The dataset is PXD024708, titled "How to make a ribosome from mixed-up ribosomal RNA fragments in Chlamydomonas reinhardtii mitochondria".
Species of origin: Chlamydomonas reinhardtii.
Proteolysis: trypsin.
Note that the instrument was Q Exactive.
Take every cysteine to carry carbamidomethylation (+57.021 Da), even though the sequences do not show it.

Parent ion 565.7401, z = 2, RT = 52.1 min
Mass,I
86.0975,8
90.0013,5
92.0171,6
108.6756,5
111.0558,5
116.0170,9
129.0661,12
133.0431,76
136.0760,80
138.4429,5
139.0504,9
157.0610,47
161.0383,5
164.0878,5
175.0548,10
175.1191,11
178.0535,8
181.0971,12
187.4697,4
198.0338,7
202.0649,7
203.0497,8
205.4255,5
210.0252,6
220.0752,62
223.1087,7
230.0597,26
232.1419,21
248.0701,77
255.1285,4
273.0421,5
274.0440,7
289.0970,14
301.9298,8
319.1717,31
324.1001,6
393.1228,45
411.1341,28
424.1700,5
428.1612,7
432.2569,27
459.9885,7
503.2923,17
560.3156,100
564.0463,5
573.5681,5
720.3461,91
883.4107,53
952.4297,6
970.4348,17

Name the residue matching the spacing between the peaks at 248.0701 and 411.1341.
gap=163.0640; residue=tyrosine (Y); residue mass=163.0633

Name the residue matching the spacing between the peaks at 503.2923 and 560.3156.
The interval measures 57.0233 and matches glycine (G), residue mass 57.0215.

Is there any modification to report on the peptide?
No reportable modification.

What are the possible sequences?
CSYCGALSGR
Est. probability: 0.99

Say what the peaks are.
| m/z | ion |
|---|---|
| 86.0975 | L/I immonium |
| 129.0661 | GA internal |
| 133.0431 | a1 |
| 136.0760 | Y immonium |
| 175.1191 | y1 |
| 220.0752 | a2 |
| 230.0597 | b2-H2O |
| 232.1419 | y2 |
| 248.0701 | b2 |
| 289.0970 | CGA internal |
| 319.1717 | y3 |
| 324.1001 | YC internal |
| 393.1228 | b3-H2O |
| 411.1341 | b3 |
| 432.2569 | y4 |
| 503.2923 | y5 |
| 560.3156 | y6 |
| 720.3461 | y7 |
| 883.4107 | y8 |
| 952.4297 | y9-H2O |
| 970.4348 | y9 |